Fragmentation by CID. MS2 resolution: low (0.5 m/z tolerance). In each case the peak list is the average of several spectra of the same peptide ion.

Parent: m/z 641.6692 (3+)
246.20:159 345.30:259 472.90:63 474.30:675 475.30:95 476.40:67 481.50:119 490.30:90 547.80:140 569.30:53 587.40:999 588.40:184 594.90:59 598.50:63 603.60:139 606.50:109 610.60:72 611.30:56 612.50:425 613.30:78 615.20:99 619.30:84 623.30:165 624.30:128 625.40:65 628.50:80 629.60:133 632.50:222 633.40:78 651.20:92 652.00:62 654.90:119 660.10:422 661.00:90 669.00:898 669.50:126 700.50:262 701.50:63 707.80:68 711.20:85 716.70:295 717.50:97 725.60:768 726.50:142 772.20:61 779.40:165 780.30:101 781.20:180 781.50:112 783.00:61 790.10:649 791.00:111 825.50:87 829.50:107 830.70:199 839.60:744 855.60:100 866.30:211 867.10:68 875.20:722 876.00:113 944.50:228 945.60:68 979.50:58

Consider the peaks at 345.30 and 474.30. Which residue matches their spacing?
Measured gap 129.00 versus residue mass 129.04: a match to glutamate (E).

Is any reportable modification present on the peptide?
No, none.

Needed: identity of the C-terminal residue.
Arginine, R.

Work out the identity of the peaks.
* 246.20 = y2
* 345.30 = y3
* 474.30 = y4
* 587.40 = y5
* 700.50 = y6
* 829.50 = y7
* 944.50 = y8
* 472.90 = y8^2
* 707.80 = y13^2
* 855.60 = y16^2
* 779.40 = b8
* 979.50 = b10
* 490.30 = b10^2
* 547.80 = b11^2
* 612.50 = b12^2
* 669.00 = b13^2
* 725.60 = b14^2
* 790.10 = b15^2
* 839.60 = b16^2
* 875.20 = b17^2
* 569.30 = y5-H2O
* 481.50 = b10-H2O^2
* 660.10 = b13-H2O^2
* 475.30 = y4 isotope
* 588.40 = y5 isotope
* 701.50 = y6 isotope
* 780.30 = b8 isotope
* 945.60 = y8 isotope

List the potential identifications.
{"NVAHSGNVSLDEIIEVAR": "99%"}

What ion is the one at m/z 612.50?
m/z 612.50 represents b12^2, namely the first 12 residues (NVAHSGNVSLDE), charge 2+.

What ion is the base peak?
The peak at m/z 587.40 is assigned to y5, which represents the last 5 residues (IEVAR), charge 1+.